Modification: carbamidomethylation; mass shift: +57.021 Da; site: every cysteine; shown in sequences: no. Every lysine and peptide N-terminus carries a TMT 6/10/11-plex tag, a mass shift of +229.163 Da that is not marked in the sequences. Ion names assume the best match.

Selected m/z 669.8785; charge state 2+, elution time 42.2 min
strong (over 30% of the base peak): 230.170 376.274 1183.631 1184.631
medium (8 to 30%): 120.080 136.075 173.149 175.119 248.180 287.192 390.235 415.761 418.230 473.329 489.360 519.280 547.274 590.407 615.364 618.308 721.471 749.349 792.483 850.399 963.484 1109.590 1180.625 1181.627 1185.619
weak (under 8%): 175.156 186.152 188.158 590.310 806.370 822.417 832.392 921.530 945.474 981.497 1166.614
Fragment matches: {"376.274": "y1 +K", "489.360": "y2 +L", "590.407": "y3 +T", "792.483": "y5 +AM", "921.530": "y6 +E", "287.192": "b1 +G", "418.230": "b2 +M", "547.274": "b3 +E", "618.308": "b4 +A", "749.349": "b5 +M", "850.399": "b6 +T", "963.484": "b7 +L", "832.392": "b6-H2O", "945.474": "b7-H2O", "390.235": "a2", "519.280": "a3", "230.170": "cleaved tag"}
Sequences that fit:
- GMEAMTLK - 99%
Monoisotopic mass: 1337.7453 Da
Mass error: -2.1 ppm
Backbone bonds with an ion: 7 of 7
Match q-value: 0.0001
Taxon: Homo sapiens
Measured neutral mass: 1337.742 Da
Residues the ladder does not order: none

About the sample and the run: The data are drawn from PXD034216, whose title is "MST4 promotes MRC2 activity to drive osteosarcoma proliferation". The sample is from Homo sapiens. Sample details: strain: SaOS-2; material: osteosarcoma cells; tmt mix: MST4 overexpression and empty vector control, three replicates each. The protease used was trypsin. How were the spectra acquired? On Orbitrap Fusion, using HCD.